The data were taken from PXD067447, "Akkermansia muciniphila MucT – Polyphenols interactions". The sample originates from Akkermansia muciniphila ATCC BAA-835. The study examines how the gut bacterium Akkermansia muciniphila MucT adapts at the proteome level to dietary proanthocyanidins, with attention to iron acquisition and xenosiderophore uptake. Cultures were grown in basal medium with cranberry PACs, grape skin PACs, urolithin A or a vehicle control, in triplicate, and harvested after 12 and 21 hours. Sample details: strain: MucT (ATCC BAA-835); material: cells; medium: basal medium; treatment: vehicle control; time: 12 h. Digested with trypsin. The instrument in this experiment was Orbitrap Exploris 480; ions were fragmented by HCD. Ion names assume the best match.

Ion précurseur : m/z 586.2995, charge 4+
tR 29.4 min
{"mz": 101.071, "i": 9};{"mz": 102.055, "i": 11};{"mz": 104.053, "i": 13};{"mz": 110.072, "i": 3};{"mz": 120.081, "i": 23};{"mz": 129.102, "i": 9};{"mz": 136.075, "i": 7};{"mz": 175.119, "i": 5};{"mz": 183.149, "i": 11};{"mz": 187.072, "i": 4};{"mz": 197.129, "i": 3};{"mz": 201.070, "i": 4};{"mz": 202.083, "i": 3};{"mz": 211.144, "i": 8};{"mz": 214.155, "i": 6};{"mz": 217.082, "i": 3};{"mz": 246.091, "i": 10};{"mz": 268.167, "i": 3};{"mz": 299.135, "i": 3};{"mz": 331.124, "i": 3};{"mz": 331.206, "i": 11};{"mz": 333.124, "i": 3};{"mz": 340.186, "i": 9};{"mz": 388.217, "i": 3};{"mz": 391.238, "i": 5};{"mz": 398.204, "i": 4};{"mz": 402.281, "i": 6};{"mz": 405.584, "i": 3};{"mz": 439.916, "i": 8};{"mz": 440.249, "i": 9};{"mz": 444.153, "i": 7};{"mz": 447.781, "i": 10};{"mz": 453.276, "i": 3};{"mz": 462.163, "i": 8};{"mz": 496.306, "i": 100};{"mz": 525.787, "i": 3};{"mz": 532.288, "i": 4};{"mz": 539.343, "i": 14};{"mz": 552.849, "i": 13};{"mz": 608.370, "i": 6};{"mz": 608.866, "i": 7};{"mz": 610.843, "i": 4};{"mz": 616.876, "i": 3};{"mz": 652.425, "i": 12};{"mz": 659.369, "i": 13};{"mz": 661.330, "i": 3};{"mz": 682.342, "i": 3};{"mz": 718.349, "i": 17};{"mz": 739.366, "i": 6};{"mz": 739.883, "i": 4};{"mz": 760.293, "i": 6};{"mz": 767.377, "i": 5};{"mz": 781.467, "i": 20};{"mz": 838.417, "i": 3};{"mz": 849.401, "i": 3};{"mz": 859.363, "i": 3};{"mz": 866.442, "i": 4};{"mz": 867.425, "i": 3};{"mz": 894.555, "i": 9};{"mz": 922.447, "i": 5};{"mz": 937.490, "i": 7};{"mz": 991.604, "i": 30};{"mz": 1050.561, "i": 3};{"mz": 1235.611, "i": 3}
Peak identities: 388.22 y_4; 767.38 y_7; 866.44 y_8; 937.49 y_9; 1050.56 y_10; 525.79 y_10 2+; 610.84 y_12 2+; 659.37 y_13 2+; 439.92 y_13 3+; 532.29 b_4; 661.33 b_5; 718.35 b_6; 922.45 b_8; 129.10 y_1-H2O; 120.08 b_2-NH3 2+; 101.07 imm Q; 102.06 imm E; 110.07 imm H; 440.25 y_13 3+ 13C
Candidate: RVFEEGFGCPGLIAVHQNPSGK (near certain)
PTMs: none | Chemical formula: C104H160N30O30S | Calculated monoisotopic mass: 2341.1637 Da | Mass error: +2.2 ppm | Explained intensity: 26% | Bond coverage: 11 of 21 | Organism: Akkermansia muciniphila | Residues whose order the peaks leave open: R1-E4, F7-G8, G11-L12, H16-N18, P19-K22
Likely also present: MNSEPSNVVKFYNGEQIPLELHKVR (5+, m/z 586.51): 175.12 y_1; 246.09 b_2; 333.12 b_3; 402.28 y_3; 462.16 b_4; 539.34 y_4; 652.43 y_5; 760.29 b_7; 781.47 y_6; 859.36 b_8; 894.56 y_7; 991.60 y_8